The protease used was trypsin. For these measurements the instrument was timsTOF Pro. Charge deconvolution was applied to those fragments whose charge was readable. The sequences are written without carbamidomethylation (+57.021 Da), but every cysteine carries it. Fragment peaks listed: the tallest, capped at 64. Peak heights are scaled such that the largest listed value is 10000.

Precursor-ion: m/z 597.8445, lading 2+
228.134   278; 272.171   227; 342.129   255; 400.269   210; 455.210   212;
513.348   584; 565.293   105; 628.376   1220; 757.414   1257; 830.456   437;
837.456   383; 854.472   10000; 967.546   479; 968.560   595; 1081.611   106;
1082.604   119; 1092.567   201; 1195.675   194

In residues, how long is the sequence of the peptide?
10 residues.

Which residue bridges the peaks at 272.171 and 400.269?
Here the gap is 128.098, a match for lysine (K) with its residue mass of 128.095.

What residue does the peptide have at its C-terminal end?
R (arginine).

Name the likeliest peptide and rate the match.
INIPEDLKPR (99%)

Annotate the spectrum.
b2 (228.134); y2 (272.171); internal PED (342.129); y3 (400.269); internal IPED (455.210); y4 (513.348); y5 (628.376); y6 (757.414); y7-17 (837.456); y7 (854.472); y8 (967.546); y9 (1081.611)

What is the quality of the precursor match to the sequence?
Theoretical m/z 597.8457; mass error -2.0 ppm.